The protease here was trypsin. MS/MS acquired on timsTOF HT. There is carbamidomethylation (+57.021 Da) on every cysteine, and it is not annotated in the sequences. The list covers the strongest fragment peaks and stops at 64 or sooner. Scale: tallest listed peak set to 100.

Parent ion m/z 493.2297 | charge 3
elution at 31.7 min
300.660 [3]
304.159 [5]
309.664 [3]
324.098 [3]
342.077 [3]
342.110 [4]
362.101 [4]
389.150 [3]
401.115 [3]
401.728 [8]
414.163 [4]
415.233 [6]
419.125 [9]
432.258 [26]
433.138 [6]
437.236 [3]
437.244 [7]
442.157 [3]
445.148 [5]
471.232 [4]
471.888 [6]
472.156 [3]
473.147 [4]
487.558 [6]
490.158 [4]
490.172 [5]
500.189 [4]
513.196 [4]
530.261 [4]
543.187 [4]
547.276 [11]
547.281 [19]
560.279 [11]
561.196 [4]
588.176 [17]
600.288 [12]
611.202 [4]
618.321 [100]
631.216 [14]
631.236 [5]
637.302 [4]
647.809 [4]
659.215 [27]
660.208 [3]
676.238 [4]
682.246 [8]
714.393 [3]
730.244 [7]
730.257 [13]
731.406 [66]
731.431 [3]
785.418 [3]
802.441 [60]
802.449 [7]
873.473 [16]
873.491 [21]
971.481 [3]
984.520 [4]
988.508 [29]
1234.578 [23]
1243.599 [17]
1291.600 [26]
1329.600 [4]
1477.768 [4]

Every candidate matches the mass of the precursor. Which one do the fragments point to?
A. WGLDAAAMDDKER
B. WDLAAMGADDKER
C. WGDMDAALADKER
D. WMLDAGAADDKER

Answer: C
Matched b and y ions stand at 5 for A, 4 for B, 16 for C and 4 for D.

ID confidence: confident, 99%
Interpreted peaks: 618.321 -> y5, 731.406 -> y6, 802.441 -> y7, 988.508 -> y9, 432.258 -> y3, 1291.600 -> y12, 1234.578 -> y11, 547.281 -> y4, 873.473 -> y8, 560.279 -> y10++, 419.125 -> internal GDMD, 401.728 -> y7++, 437.244 -> y8++, 415.233 -> y3-NH3, 433.138 -> internal DMDA, 487.558 -> p-NH3+++, 304.159 -> y2, 490.172 -> b4, 676.238 -> b6, 362.101 -> internal DMD, 637.302 -> y12-H2O++, 530.261 -> y4-NH3, 389.150 -> internal MDAA, 785.418 -> y7-NH3, 309.664 -> y5++, 300.660 -> y5-H2O++, 971.481 -> y9-NH3